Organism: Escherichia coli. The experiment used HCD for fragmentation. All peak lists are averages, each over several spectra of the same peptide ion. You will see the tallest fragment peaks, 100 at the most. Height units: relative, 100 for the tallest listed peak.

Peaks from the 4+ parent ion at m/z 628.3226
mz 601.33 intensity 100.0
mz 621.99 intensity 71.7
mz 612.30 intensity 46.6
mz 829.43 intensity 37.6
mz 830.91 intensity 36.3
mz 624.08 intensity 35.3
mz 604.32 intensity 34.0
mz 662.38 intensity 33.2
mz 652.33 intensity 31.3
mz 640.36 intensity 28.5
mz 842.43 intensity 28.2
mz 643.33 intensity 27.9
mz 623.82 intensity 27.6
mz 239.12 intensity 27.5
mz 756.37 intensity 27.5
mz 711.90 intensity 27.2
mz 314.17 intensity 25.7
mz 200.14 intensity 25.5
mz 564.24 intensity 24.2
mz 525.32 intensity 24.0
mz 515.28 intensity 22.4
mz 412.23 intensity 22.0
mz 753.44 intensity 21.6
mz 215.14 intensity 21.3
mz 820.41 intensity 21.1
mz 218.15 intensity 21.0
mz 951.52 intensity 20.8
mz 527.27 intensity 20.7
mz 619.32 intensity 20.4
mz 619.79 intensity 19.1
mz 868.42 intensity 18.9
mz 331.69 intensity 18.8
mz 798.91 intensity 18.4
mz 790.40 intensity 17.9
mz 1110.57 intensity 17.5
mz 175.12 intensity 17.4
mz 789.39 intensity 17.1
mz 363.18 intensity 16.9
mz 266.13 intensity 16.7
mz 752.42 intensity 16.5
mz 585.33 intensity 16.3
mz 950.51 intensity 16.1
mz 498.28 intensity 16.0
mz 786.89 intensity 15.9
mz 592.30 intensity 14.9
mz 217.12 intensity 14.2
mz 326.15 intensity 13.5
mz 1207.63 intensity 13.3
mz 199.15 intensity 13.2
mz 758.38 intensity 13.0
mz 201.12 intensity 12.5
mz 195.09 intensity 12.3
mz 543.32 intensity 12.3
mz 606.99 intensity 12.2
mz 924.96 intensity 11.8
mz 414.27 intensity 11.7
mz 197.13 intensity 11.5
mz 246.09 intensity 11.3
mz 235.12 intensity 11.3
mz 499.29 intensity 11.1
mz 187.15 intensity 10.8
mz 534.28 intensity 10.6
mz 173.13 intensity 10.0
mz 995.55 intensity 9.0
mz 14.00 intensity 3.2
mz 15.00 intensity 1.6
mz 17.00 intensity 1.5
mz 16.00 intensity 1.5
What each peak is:
218.15 → y2
412.23 → y4
525.32 → y5
662.38 → y6
331.69 → y6++
995.55 → y9
498.28 → y9++
1110.57 → y10
1207.63 → y11
604.32 → y11++
239.12 → b2
652.33 → b11++
786.89 → b14++
868.42 → b15++
924.96 → b16++
200.14 → y2-H2O
201.12 → y2-NH3
830.91 → y15-NH3++
643.33 → b11-H2O++
623.82 → precursor-H2O++++
624.08 → precursor-NH3++++
266.13 → internal-GHA
Candidate peptides:
1. HTTVHTRFPPEPN[Deamidated]GYLHIGHAK | 90%
PTMs: deamidation on N13 | Protein match: Glutamine--tRNA ligase (glnS, P00962) | Residues: 25-46 | Taxon: Escherichia coli | Residues the ladder does not order: H1-T2, T3-E11, G19-H20, A21-K22